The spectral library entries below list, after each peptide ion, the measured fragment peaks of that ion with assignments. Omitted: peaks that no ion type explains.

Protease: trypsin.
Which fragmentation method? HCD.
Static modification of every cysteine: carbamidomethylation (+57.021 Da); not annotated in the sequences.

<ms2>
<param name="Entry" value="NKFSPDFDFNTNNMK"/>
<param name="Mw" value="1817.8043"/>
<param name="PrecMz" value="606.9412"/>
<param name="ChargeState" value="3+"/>
<x>226.119 243.145 278.155 390.215 392.193 467.217 475.182 477.245 506.245 689.323 704.310 721.327 868.401 951.431</x>
<intensity>35 41 31 35 25 23 58 64 24 100 40 74 36 46</intensity>
<ion>"b2-NH3" "b2" "y2" "b3" "y3" "b8-H2O++" "PDFD internal" "b4" "y4" "b6" "y6-NH3" "y6" "y7" "b8"</ion>
</ms2>
Assignment confidence: secure, 99%

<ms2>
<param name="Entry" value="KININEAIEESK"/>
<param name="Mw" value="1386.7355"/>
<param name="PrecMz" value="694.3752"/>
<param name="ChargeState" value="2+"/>
<x>147.113 216.134 228.134 234.144 345.182 363.188 492.229 605.322 896.518 919.432 1032.519 1129.548 1146.564 1259.643</x>
<intensity>58 37 37 93 29 29 62 29 26 74 32 29 100 43</intensity>
<ion>"y1" "y2-H2O" "IN internal" "y2" "y3-H2O" "y3" "y4" "y5" "b8" "y8" "y9" "y10-NH3" "y10" "y11"</ion>
</ms2>
Assignment confidence: secure, 99%